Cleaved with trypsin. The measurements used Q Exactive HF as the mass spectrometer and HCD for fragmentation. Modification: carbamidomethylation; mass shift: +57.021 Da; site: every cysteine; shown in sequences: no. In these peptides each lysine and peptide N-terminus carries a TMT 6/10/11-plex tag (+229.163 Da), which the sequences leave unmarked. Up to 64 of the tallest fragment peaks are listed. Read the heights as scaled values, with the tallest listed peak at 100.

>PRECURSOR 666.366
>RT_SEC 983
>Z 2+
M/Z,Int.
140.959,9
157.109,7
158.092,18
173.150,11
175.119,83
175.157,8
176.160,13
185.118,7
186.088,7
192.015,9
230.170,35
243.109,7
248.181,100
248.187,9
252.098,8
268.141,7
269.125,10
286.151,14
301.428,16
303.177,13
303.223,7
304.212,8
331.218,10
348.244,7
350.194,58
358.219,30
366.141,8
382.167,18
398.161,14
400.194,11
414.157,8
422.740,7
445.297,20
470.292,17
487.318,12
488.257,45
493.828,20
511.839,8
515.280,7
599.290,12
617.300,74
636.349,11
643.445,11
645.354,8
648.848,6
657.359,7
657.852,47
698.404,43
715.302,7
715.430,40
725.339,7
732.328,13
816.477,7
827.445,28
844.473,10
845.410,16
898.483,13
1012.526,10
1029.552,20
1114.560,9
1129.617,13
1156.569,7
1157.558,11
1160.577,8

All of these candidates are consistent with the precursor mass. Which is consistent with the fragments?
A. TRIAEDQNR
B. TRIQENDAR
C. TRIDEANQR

Result: C, TRIDEANQR. Ion types: b and y; matched: 5 for A, 5 for B and 14 for C.

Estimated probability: 99%
Assigned peaks: 175.12 [y1]; 303.18 [y2]; 488.26 [y4]; 617.30 [y5]; 732.33 [y6]; 845.41 [y7]; 331.22 [b1]; 487.32 [b2]; 715.43 [b4]; 358.22 [b4++]; 844.47 [b5]; 422.74 [b5++]; 1029.55 [b7]; 515.28 [b7++]; 157.11 [y1-H2O]; 158.09 [y1-NH3]; 286.15 [y2-NH3]; 400.19 [y3-NH3]; 599.29 [y5-H2O]; 715.30 [y6-NH3]; 470.29 [b2-NH3]; 698.40 [b4-NH3]; 827.45 [b5-NH3]; 898.48 [b6-NH3]; 1012.53 [b7-NH3]; 303.22 [a1]; 816.48 [a5]; 657.36 [precursor-H2O++]; 657.85 [precursor-NH3++]; 186.09 [int AN]; 243.11 [int NQ]; 230.17 [whole tag]